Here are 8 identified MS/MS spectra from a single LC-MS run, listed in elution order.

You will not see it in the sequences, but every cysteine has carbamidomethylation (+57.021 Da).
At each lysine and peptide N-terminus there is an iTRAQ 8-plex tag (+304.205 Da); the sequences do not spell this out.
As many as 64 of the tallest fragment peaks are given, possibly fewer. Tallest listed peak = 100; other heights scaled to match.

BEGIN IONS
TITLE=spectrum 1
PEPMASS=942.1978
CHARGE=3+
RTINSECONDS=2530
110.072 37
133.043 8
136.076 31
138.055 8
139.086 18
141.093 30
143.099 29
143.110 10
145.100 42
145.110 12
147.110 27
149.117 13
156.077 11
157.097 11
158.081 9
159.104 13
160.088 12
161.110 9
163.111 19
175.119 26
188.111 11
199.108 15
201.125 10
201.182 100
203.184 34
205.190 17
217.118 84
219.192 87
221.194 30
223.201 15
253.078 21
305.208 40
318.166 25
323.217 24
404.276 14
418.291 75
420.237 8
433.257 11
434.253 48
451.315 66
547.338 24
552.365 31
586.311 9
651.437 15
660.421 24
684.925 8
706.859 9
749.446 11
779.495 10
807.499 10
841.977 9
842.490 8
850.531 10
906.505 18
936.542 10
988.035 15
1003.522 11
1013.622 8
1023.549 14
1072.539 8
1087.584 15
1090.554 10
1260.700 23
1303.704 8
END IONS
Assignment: ELIFKEEGQEYAQVTK, firm, 99%
PTMs: only the fixed ones | Theoretical neutral mass: 2823.5786 Da | Backbone bonds with an ion: 13 of 15 | Protein match: S1-like domain-containing protein (C7M84_013272, A0A423SWI0) | Location: 25-40
What each peak is: Imm-Y (136.076), b1 (434.253), y1 (451.315), b2 (547.338), y2 (552.365), y3 (651.437), b3 (660.421), b6(2+) (684.925), b7(2+) (749.446), y4 (779.495), b4 (807.499), b9(2+) (841.977), y5 (850.531), b10(2+) (906.505), parent-NH3(3+) (936.542), b11(2+) (988.035), b12(2+) (1023.549), b13(2+) (1087.584)

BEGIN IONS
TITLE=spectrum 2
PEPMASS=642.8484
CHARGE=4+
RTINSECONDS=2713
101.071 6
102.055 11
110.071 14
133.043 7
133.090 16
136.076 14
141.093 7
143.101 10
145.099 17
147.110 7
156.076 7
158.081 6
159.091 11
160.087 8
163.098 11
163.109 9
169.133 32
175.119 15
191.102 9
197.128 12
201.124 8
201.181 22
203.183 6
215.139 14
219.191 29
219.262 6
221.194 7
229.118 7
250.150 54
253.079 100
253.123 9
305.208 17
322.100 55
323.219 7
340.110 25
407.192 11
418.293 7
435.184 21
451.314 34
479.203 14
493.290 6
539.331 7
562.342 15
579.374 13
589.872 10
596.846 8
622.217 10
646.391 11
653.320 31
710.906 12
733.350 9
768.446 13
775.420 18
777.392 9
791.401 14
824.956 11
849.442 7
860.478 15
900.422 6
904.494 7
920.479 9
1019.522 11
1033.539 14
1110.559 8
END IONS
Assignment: STCPVAVEEVDEDLLRK, firm, 99%
PTMs: only the fixed ones | Theoretical neutral mass: 2567.3726 Da | Backbone bonds with an ion: 9 of 16 | Protein match: E1 ubiquitin-activating enzyme (C7M84_001539, A0A3R7QI84) | Location: 317-333
What each peak is: Imm-E (102.055), Imm-C(cam) (133.043), y1 (451.314), b2 (493.290), y6(2+) (539.331), y7(2+) (596.846), b3 (653.320), y9(2+) (710.906), y10(2+) (775.420), y11(2+) (824.956), b5 (849.442), y12(2+) (860.478), b6 (920.479)

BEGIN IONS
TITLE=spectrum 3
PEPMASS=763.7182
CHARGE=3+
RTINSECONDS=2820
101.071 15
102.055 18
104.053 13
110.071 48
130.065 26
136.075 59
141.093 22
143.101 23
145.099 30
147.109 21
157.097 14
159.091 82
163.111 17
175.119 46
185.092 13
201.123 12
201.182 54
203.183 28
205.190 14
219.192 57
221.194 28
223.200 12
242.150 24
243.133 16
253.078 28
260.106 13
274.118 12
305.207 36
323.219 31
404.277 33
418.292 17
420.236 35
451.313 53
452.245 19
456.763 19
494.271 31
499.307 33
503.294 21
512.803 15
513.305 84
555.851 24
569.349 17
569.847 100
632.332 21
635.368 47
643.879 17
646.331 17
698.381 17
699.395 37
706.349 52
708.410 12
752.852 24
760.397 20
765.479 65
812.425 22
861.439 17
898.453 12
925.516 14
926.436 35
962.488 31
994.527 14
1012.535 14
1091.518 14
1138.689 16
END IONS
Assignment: M[Oxidation]FVGGLSWETTQESLQR, firm, 99%
PTMs: oxidation on M1 | Theoretical neutral mass: 2288.1414 Da | Backbone bonds with an ion: 12 of 16 | Protein match: Putative heterogeneous nuclear ribonucleoprotein 27C isoform X7 (C7M84_015083, A0A3R7Q2L3) | Location: 1-17
What each peak is: Imm-Q (101.071), Imm-E (102.055), Imm-M (104.053), Imm-W (159.091), y1 (175.119), b1 (452.245), y4 (503.294), y5 (632.332), b3 (698.381), y6 (760.397), b5 (812.425), y7 (861.439), b6 (925.516), y8 (962.488), b7-H2O (994.527), b7 (1012.535), y9 (1091.518)

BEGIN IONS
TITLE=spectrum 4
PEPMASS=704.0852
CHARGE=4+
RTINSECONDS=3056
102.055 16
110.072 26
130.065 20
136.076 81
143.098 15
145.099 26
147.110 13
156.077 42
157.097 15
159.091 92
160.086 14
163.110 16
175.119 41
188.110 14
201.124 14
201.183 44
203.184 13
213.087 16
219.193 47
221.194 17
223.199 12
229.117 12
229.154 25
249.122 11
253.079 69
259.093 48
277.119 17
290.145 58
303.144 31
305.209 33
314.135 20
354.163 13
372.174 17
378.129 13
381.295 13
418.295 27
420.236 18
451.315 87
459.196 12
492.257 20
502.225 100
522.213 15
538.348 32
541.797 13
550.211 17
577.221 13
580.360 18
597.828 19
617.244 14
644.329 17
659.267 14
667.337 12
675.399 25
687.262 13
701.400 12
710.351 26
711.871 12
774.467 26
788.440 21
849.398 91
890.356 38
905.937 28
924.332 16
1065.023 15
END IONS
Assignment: LQEVPHEGPMCDLLWSDPDDR, firm, 99%
PTMs: only the fixed ones | Theoretical neutral mass: 2812.3103 Da | Backbone bonds with an ion: 12 of 20 | Protein match: Serine/threonine-protein phosphatase (C7M84_008965, A0A423T888) | Location: 91-111
What each peak is: Imm-E (102.055), Imm-H (110.072), Imm-W (159.091), y1 (175.119), y2 (290.145), b1 (418.295), y4 (502.225), b8(2+) (597.828), y5 (617.244), b3 (675.399), y6-NH3 (687.262), b10(2+) (711.871), b4 (774.467), b12(2+) (849.398), y7 (890.356), b13(2+) (905.937)

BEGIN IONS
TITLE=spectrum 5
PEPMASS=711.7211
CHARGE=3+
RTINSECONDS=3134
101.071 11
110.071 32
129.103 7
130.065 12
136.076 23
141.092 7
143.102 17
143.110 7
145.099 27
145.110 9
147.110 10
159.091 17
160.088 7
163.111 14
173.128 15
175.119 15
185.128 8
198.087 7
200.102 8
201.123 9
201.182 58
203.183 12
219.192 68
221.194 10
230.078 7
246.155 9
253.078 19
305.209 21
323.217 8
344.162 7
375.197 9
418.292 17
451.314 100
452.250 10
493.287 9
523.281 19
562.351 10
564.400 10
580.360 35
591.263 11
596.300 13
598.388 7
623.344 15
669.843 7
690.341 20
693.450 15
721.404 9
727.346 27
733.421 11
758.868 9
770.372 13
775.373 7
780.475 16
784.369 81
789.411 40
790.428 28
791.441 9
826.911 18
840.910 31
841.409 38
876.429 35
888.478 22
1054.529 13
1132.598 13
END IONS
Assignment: M[Oxidation]APLGLDNLVVVTDEAR, good, 90%
PTMs: oxidation on M1 | Theoretical neutral mass: 2132.1454 Da | Backbone bonds with an ion: 10 of 16
What each peak is: y1 (175.119), y2 (246.155), y3 (375.197), b1 (452.250), b2 (523.281), y6 (690.341), b4 (733.421), y7 (789.411), y8 (888.478), b8 (1132.598)

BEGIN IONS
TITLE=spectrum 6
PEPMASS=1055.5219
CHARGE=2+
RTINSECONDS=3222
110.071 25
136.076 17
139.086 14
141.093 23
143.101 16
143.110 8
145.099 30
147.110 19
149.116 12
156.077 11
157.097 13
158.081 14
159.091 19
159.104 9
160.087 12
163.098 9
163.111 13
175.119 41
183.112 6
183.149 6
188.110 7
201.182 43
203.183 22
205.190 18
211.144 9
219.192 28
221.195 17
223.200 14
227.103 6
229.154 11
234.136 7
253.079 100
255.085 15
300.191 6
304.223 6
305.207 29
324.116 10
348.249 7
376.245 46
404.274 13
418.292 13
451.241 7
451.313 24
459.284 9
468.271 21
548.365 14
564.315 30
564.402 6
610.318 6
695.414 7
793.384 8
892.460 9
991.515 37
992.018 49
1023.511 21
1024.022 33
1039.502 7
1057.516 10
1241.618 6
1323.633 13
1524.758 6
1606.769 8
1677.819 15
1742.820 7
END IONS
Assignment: AM[Oxidation]SIM[Oxidation]NSFVNDIFER, good, 90%
PTMs: oxidation on M2 and oxidation on M5 | Theoretical neutral mass: 2109.0178 Da | Backbone bonds with an ion: 5 of 14
What each peak is: y1 (175.119), b2-CH4SO (459.284), y4 (564.315), b3 (610.318), y6 (793.384), y7 (892.460), parent-CH4SO(2+) (1023.511), parent-CH4SO(2+)+i (1024.022), y11-CH4SO (1323.633)

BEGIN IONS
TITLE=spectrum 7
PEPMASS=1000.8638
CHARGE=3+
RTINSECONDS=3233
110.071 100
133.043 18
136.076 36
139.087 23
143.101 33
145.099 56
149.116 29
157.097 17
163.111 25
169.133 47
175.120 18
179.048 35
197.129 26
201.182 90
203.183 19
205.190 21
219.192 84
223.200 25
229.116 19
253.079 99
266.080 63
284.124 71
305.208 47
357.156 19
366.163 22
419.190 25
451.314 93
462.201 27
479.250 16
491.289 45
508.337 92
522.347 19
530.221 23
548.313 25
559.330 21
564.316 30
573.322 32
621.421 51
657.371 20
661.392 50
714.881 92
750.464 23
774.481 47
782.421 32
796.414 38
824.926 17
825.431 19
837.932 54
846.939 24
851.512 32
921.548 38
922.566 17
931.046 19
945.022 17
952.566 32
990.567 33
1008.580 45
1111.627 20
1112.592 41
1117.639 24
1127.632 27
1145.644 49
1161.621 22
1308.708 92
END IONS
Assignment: WGILFSHPADYTPVCTTELGK, firm, 99%
PTMs: only the fixed ones | Theoretical neutral mass: 2999.5676 Da | Backbone bonds with an ion: 18 of 20 | Protein match: 1-Cys peroxiredoxin (C7M84_018764, A0A423SGR7) | Location: 30-50
What each peak is: Imm-H (110.071), Imm-C(cam) (133.043), Imm-Y (136.076), internal PV-CO (169.133), internal PV (197.129), internal PAD (284.124), internal PVC (357.156), y1 (451.314), internal VCTT (462.201), b1 (491.289), y2 (508.337), b2 (548.313), b7-H2O(2+) (564.316), b7(2+) (573.322), y3 (621.421), b9(2+) (657.371), b3 (661.392), b10(2+) (714.881), y4 (750.464), b4 (774.481), b11(2+) (796.414), b12-H2O(2+) (837.932), b12(2+) (846.939), y5 (851.512), b5 (921.548), y6 (952.566), b6-H2O (990.567), b6 (1008.580), y7 (1112.592), a7 (1117.639), b7-H2O (1127.632), b7 (1145.644), y9 (1308.708)

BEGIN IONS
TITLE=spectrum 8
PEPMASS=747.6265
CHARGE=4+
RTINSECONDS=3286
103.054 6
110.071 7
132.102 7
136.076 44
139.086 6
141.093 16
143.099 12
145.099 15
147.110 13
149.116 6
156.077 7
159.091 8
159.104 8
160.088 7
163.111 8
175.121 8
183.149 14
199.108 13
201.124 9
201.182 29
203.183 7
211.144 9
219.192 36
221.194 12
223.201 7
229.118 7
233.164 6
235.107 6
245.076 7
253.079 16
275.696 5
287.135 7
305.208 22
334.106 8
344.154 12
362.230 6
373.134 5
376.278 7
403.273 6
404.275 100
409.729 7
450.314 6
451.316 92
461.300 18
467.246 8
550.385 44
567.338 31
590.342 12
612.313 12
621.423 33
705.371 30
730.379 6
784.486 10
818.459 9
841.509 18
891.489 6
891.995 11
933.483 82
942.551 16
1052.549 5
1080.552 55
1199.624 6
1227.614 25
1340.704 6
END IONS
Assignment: GVEDLDFFIGDEAM[Oxidation]DATGYAVK, firm, 99%
PTMs: oxidation on M14 | Theoretical neutral mass: 2986.4731 Da | Backbone bonds with an ion: 15 of 21 | Protein match: Actin-related protein 3 (C7M84_008669, A0A423T941) | Location: 110-131
What each peak is: Imm-Y (136.076), internal VE-CO (201.124), internal VE (229.118), internal YA (235.107), internal ED (245.076), y2(2+) (275.696), internal AM[Oxidation]D (334.106), b1 (362.230), internal GDEA (373.134), y1 (451.316), b2 (461.300), y2 (550.385), b3 (590.342), y3 (621.423), b4 (705.371), y4 (784.486), b5 (818.459), y5 (841.509), b6 (933.483), y6 (942.551), a7 (1052.549), b7 (1080.552), a8 (1199.624), b8 (1227.614), b9 (1340.704)

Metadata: The analysed material came from Penaeus vannamei. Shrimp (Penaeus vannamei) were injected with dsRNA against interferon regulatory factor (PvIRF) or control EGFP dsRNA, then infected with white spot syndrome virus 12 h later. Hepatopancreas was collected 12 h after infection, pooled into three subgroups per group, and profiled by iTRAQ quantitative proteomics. Conditions of this sample: material: hepatopancreas; treatment: white spot syndrome virus infection; time: 12 h post infection. Cleavage enzyme: trypsin. Instrument of acquisition: Q Exactive HF.